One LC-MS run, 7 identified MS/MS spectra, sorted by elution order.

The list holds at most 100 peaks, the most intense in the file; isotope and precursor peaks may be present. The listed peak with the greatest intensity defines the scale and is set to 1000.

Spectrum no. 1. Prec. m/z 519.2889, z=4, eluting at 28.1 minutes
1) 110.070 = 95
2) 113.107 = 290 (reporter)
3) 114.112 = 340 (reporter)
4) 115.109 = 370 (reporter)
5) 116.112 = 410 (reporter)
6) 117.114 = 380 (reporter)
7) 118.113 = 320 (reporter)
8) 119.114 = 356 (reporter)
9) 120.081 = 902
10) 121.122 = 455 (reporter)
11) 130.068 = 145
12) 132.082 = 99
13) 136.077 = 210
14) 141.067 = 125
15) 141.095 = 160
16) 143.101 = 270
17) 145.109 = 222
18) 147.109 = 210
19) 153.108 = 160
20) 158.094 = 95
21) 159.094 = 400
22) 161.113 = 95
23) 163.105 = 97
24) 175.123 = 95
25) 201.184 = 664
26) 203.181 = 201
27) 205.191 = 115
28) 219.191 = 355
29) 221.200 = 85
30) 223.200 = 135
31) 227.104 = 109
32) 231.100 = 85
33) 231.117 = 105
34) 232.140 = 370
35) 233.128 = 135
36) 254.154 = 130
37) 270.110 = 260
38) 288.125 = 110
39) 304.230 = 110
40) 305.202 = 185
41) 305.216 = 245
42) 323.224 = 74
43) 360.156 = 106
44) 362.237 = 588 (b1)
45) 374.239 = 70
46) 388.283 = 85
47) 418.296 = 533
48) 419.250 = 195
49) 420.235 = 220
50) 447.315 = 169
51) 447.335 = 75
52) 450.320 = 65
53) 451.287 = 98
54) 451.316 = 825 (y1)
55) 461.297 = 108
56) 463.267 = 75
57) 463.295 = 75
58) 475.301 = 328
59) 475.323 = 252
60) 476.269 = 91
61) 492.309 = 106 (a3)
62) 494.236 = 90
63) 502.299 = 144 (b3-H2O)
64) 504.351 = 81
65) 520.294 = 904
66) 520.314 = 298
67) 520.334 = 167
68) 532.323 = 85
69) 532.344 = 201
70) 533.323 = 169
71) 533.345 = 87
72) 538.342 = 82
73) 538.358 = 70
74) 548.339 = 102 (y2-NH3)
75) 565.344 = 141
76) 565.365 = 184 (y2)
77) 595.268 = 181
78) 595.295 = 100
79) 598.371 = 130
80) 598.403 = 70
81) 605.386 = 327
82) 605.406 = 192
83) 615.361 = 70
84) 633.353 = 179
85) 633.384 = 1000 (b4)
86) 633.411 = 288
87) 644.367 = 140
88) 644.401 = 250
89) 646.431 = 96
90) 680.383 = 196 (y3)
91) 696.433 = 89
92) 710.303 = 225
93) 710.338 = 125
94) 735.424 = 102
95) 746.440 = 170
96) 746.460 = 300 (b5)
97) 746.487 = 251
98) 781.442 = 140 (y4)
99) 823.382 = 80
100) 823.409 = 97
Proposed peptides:
  (itraq8)-GTGLILGTEFTDNK(itraq8), 0.99
Precursor mass error: -14.6 ppm | Share of listed intensity explained: 30% | Backbone bonds with an ion: 7 of 13 | Residues the ladder does not order: T2-L4, L6-F10

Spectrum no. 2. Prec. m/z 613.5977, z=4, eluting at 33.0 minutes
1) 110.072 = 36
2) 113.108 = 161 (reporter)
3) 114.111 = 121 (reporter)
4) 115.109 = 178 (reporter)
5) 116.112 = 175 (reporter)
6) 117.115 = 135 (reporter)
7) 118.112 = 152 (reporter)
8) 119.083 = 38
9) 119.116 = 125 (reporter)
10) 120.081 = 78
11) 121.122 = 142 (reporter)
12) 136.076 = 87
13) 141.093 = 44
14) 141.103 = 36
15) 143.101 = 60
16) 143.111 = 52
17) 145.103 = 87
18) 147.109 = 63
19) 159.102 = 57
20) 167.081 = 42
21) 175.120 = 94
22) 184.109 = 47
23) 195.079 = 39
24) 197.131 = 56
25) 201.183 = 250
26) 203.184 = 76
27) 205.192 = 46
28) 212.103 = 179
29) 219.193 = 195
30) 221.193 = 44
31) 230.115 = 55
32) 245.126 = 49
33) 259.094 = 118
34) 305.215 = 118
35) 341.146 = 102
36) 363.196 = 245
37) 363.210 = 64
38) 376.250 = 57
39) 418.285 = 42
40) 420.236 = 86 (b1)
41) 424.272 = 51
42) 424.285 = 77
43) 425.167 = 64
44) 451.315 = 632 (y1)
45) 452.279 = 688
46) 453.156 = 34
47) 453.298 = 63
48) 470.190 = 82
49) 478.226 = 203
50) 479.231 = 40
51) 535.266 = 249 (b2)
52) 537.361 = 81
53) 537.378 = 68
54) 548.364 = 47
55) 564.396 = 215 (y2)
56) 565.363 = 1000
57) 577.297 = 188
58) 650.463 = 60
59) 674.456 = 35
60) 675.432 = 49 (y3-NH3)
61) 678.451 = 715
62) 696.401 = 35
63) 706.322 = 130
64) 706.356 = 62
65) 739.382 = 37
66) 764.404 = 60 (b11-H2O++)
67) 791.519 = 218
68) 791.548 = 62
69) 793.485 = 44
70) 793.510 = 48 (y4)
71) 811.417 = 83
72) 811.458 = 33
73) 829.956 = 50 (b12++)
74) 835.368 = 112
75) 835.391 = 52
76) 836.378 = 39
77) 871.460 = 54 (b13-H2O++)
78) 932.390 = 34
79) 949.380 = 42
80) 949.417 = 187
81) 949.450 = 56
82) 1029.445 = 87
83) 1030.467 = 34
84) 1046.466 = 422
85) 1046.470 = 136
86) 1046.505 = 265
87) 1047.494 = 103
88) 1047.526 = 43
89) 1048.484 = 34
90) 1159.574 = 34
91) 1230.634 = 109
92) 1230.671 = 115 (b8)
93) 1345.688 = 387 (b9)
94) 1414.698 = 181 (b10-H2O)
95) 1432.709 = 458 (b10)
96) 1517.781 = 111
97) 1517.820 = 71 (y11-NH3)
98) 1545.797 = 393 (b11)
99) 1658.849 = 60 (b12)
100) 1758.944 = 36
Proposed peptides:
  (itraq8)-DDLRLPTDDSLLTQIK(itraq8), 0.99
Precursor mass error: -9.2 ppm | Share of listed intensity explained: 33% | Backbone bonds with an ion: 9 of 15 | Organism: Arachis hypogaea | Residues the ladder does not order: L3-D8, T13-Q14
Another precursor seems to contribute: (itraq8)-FIILPNEEVDTSR (3+, m/z 613.00): 175.120 y1, 363.196 y3, 478.226 y4, 565.363 b2, 949.417 y8, 1046.470 y9

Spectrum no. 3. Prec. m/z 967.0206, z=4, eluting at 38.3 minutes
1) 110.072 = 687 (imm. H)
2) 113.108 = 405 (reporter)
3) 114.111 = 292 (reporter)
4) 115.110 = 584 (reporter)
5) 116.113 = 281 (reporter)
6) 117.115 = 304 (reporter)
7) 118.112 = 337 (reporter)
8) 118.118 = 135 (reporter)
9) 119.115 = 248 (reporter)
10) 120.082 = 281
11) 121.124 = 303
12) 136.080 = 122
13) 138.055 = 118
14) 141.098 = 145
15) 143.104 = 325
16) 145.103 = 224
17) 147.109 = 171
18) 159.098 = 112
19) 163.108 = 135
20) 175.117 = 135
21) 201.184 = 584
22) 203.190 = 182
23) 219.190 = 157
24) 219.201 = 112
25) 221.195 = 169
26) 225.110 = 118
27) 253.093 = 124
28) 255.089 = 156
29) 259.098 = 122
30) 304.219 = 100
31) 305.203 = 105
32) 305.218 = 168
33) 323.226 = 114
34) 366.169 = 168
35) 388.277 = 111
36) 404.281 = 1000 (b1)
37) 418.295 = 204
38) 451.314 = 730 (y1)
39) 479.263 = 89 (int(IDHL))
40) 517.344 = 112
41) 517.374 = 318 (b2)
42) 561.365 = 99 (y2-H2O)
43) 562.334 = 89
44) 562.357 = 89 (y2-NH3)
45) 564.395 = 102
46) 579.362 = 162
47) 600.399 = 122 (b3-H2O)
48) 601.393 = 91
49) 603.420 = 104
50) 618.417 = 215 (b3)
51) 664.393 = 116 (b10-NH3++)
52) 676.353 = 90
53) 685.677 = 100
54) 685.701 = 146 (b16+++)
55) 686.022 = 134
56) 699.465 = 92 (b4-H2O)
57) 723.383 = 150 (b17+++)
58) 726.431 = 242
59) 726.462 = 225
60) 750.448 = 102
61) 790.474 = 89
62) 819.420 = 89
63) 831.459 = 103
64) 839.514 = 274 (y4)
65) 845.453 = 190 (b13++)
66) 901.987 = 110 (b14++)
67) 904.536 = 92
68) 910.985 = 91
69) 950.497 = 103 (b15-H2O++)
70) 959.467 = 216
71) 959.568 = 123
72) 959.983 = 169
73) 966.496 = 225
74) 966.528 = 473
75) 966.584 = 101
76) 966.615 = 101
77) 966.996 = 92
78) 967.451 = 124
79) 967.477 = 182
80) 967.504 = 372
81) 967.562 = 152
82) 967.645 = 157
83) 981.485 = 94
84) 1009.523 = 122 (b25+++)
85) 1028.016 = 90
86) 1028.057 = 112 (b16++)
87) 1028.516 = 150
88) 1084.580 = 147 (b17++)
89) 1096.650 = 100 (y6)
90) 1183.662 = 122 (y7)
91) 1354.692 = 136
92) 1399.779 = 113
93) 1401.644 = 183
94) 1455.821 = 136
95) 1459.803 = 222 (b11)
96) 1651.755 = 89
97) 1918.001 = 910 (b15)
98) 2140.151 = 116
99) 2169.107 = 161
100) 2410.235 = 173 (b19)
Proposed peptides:
  (itraq8)-VITVTGTRPDDETIDHLIETGNSEQIFQK(itraq8), 0.99
Precursor mass error: +4.3 ppm | Share of listed intensity explained: 46% | Backbone bonds with an ion: 14 of 28 | Residues the ladder does not order: V4-D11, E12-T13, I18-E19, T20-N22, E24-Q25, I26-Q28

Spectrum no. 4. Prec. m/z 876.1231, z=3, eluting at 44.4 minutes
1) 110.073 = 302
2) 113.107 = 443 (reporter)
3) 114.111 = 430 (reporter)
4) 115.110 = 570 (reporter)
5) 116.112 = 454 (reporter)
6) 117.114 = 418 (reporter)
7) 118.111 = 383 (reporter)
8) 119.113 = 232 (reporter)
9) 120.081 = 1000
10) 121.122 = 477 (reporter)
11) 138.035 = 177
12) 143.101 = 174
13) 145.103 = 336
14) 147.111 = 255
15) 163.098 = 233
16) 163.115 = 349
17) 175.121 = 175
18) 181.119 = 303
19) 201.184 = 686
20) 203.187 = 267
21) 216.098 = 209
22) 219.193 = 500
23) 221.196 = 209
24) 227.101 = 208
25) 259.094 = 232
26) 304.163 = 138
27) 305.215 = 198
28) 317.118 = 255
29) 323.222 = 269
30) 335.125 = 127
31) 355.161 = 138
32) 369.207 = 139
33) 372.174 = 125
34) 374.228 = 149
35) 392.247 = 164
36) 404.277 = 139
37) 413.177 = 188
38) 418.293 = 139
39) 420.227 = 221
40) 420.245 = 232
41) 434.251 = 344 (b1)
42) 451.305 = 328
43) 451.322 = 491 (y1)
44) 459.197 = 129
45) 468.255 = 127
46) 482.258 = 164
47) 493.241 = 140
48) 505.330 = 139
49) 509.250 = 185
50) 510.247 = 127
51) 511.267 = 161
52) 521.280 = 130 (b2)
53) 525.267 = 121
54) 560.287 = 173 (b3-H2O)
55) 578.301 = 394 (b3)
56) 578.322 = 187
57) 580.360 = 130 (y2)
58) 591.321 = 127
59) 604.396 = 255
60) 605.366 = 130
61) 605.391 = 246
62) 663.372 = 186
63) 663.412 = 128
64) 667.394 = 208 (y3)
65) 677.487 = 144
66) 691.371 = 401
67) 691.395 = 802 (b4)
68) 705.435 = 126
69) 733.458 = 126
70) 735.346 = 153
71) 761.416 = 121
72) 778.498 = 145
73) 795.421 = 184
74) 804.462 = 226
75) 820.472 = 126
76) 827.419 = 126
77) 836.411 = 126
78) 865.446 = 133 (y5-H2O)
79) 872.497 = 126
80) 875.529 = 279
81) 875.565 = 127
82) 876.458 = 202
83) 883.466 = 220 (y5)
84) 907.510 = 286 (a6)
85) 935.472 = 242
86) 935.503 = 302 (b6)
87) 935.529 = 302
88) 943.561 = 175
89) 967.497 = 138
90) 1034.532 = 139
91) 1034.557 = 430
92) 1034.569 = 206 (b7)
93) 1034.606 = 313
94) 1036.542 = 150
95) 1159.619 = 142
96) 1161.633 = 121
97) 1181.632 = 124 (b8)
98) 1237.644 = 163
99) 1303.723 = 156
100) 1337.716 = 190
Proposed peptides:
  (itraq8)-ESGLPFVFASGAEFTDSEK(itraq8), 0.99
Precursor mass error: +1.9 ppm | Share of listed intensity explained: 31% | Backbone bonds with an ion: 11 of 18 | Residues the ladder does not order: P5-F6, A9-F14, T15-D16

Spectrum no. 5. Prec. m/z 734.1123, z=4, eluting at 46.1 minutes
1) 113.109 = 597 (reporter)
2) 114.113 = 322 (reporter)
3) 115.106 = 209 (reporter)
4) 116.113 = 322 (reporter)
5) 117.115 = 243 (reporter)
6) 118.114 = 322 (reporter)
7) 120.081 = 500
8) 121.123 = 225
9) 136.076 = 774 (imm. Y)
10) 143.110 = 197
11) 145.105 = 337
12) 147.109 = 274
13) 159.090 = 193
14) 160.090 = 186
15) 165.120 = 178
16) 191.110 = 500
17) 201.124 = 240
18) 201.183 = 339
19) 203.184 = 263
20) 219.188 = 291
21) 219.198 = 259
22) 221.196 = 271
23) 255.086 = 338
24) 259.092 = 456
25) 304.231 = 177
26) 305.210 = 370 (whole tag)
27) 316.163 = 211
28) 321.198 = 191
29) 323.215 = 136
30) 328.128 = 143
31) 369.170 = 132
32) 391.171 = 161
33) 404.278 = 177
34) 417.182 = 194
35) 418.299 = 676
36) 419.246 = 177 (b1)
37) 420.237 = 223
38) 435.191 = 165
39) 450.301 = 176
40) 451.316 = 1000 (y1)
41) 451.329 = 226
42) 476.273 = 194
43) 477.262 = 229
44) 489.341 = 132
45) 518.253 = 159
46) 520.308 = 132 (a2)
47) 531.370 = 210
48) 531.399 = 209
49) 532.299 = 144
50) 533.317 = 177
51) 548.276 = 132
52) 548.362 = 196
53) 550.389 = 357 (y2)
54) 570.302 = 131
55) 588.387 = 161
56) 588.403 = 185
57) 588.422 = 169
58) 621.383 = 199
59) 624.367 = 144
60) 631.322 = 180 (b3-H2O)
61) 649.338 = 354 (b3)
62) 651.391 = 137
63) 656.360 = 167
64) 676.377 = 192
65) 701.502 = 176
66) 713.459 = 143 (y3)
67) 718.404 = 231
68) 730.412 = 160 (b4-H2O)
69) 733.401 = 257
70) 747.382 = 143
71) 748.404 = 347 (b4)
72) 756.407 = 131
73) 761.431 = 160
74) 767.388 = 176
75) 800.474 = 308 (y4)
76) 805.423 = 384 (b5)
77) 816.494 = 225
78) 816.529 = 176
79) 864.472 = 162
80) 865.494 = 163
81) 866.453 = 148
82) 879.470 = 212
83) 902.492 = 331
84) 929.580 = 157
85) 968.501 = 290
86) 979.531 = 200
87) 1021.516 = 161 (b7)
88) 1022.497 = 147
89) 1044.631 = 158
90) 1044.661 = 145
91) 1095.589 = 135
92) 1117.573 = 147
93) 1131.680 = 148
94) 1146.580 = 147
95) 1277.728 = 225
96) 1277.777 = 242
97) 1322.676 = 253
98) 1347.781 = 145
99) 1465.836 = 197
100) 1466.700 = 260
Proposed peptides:
  (itraq8)-NETVGSETEAYSIADMMSYVK(itraq8), 0.90
Precursor mass error: -3.2 ppm | Share of listed intensity explained: 29% | Backbone bonds with an ion: 9 of 20 | Residues the ladder does not order: E2-T3, S6-E7, T8-M17

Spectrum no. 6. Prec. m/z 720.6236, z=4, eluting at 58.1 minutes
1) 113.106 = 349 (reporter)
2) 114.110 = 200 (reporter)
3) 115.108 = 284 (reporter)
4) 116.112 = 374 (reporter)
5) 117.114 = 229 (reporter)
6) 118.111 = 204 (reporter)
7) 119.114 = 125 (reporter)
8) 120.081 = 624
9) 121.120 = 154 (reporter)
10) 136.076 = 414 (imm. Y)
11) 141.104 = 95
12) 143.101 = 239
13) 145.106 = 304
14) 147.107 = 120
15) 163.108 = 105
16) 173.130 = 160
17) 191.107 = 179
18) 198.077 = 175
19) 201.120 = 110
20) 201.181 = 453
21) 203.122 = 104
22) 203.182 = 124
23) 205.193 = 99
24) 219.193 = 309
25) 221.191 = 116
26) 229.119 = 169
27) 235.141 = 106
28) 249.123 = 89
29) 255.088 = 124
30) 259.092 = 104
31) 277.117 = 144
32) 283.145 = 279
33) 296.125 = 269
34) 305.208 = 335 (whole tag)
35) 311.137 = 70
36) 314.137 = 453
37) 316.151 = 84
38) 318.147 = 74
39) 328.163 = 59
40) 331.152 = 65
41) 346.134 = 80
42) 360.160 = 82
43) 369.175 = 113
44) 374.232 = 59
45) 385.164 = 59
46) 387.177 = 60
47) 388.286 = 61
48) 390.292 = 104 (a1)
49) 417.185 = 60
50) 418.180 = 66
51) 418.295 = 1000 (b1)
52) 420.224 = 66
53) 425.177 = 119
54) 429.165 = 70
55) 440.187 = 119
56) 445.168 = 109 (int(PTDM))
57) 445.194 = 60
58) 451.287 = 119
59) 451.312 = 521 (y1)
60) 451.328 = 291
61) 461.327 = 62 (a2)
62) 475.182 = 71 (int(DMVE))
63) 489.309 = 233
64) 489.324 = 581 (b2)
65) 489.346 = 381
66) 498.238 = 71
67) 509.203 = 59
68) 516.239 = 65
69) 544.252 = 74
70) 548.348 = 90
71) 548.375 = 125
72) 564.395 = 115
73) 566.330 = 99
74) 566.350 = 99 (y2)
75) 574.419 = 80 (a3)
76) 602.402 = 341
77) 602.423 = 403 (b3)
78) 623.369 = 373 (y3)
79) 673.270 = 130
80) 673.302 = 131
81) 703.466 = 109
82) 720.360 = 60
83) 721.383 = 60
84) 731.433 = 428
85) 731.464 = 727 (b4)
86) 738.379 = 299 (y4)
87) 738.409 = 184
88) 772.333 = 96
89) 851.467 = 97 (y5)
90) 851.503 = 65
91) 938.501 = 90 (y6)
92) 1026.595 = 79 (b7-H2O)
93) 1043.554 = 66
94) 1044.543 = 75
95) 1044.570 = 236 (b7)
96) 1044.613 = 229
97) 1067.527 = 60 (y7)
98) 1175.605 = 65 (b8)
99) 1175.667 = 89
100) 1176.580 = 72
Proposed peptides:
  (itraq8)-IALEPTDMVEVYFESLDGDK(itraq8), 0.99
Precursor mass error: -4.1 ppm | Share of listed intensity explained: 43% | Backbone bonds with an ion: 13 of 19 | Residues the ladder does not order: P5-D7, V9-F13

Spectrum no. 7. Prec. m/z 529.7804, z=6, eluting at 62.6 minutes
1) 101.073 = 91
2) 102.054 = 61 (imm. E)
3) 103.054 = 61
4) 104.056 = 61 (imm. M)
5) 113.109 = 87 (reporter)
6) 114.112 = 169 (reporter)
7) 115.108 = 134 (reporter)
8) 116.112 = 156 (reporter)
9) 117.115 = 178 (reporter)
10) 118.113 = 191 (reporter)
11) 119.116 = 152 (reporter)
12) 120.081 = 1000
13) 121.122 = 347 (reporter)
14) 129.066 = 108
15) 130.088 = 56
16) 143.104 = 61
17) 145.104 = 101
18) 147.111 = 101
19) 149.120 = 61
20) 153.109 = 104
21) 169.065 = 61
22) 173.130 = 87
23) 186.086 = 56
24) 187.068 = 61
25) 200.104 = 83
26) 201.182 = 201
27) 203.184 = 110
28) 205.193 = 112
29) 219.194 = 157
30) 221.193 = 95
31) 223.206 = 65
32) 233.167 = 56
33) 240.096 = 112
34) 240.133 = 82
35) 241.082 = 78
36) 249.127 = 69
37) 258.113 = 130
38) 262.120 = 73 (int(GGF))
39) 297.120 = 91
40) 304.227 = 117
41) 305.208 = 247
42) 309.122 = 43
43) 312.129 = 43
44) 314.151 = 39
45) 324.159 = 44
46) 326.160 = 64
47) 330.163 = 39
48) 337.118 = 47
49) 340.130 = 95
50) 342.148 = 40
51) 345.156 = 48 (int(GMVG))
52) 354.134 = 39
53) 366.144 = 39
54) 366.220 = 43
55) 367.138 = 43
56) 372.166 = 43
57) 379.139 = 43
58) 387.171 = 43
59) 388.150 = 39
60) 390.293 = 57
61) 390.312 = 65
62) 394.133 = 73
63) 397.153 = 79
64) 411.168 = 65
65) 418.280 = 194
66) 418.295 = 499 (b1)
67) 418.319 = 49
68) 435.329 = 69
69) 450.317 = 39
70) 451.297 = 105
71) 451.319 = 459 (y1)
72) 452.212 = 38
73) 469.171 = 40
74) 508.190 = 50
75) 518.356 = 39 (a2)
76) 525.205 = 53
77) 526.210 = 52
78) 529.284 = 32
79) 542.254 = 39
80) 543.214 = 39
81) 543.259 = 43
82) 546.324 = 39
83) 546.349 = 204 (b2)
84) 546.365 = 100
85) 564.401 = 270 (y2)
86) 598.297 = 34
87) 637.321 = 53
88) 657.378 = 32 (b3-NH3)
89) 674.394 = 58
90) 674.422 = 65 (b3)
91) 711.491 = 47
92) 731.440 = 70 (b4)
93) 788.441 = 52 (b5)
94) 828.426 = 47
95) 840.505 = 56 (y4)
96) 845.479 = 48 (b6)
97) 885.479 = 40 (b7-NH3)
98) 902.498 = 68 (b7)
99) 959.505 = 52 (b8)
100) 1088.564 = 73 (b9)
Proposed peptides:
  (itraq8)-LQQGGGGGEQGGFLGMVGSLAQEFLK(itraq8), 0.99
Precursor mass error: -13.0 ppm | Share of listed intensity explained: 37% | Backbone bonds with an ion: 12 of 25 | Organism: Arachis hypogaea | Residues the ladder does not order: Q10-Q22, E23-F24

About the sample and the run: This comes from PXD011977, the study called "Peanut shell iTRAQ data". The sample analysed here came from Arachis hypogaea. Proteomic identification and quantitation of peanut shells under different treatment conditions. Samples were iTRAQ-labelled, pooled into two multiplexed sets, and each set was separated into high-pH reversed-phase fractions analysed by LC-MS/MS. Sample details: run type: fraction series; material: shell; extract: high-pH reversed-phase peptide fraction; itraq channels: mixed treatment conditions. Digestion enzyme: trypsin. Mass spectrometer used: TripleTOF 5600.